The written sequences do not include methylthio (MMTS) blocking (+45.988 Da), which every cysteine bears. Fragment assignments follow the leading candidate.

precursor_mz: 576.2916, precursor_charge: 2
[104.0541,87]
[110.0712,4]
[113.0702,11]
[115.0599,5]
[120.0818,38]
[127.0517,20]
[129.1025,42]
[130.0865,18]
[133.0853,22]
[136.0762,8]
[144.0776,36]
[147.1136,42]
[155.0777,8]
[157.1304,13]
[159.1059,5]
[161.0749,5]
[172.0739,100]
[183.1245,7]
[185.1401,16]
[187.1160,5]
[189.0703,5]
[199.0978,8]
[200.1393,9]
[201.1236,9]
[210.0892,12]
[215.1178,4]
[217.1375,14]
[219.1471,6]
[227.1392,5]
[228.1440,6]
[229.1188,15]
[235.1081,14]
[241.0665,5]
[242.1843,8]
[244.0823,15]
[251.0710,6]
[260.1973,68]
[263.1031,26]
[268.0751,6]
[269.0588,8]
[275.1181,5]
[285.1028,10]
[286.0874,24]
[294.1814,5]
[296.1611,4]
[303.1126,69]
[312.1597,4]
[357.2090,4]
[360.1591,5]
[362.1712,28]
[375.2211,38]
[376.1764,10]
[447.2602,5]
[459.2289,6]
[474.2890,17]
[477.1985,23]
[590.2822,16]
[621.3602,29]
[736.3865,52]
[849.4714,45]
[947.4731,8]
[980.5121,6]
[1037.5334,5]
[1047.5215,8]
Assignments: 147.11 y1, 260.20 y2, 375.22 y3, 474.29 y4, 621.36 y5, 736.39 y6, 849.47 y7, 980.51 y8, 1037.53 y9, 172.07 b2, 303.11 b3, 129.10 y1-H2O, 130.09 y1-NH3, 242.18 y2-H2O, 357.21 y3-H2O, 285.10 b3-H2O, 286.09 b3-NH3, 144.08 a2, 275.12 a3, 161.07 internal GM-CO, 189.07 internal GM, 201.12 internal ID-CO, 229.12 internal ID, 235.11 internal DF-CO, 263.10 internal DF, 360.16 internal MID, 362.17 internal DFV, 477.20 internal DFVD, 104.05 M immonium, 120.08 F immonium
Candidates:
1. NGMIDFVDLK (prob. 0.99)
Explained intensity: 75%
Bonds covered: 9 of 9
Observed mass: 1150.569 Da

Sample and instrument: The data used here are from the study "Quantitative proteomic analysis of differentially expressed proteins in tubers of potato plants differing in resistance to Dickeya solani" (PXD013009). Derived from Solanum tuberosum. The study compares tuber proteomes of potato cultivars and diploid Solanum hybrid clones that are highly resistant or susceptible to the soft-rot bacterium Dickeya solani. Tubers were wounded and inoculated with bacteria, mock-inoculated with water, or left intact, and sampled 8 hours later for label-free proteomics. Conditions of this sample: material: tuber tissue. The sample was digested using trypsin. The experiment used Q Exactive as its mass spectrometer.